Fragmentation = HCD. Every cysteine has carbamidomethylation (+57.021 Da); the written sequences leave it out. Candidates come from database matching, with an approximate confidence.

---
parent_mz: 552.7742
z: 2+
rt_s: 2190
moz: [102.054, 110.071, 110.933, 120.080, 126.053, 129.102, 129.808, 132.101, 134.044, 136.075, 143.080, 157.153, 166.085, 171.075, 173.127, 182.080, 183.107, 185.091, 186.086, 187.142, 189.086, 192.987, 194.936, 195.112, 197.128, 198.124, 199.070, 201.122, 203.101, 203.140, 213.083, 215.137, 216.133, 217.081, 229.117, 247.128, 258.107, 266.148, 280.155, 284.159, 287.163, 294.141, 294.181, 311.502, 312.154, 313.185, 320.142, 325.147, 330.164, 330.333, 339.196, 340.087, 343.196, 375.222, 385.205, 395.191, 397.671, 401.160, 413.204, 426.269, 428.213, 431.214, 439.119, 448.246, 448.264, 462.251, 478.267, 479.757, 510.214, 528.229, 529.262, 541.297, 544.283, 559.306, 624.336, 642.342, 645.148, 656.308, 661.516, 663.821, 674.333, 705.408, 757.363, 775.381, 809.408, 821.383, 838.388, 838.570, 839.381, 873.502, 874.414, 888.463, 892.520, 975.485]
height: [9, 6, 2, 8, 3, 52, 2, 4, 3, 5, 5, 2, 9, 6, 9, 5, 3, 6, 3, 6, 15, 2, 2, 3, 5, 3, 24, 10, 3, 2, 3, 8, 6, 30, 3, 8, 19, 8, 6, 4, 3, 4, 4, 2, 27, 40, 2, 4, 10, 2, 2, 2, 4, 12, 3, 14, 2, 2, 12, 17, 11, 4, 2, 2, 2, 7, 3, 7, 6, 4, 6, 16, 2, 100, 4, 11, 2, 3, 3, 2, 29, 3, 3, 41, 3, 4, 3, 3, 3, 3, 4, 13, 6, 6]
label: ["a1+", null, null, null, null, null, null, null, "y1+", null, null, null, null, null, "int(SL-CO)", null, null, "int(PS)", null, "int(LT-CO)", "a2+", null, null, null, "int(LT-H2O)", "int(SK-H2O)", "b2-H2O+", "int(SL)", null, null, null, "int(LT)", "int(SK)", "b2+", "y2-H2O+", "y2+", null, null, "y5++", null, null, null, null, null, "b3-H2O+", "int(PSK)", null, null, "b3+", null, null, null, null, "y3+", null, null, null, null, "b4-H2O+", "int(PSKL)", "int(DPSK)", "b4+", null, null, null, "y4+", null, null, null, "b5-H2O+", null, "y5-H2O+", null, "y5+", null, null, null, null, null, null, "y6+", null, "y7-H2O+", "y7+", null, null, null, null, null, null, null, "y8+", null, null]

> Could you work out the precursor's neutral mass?
Neutral mass: 1103.534 Da; formula: (m/z − 1.00728) × 2.

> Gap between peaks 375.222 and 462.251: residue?
A residue mass of 87.032, that of serine (S), matches the observed gap of 87.029.

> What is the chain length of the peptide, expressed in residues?
A total of 10 residues.

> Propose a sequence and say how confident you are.
ESLTDPSKLD
Match confidence: 99%
Alternative assignments: none

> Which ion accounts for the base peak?
The peak at m/z 559.306 is the ion y5+, which here means the last 5 residues (PSKLD), charge 1+.

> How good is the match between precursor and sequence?
The computed m/z is 552.7746; the error is therefore -0.7 ppm.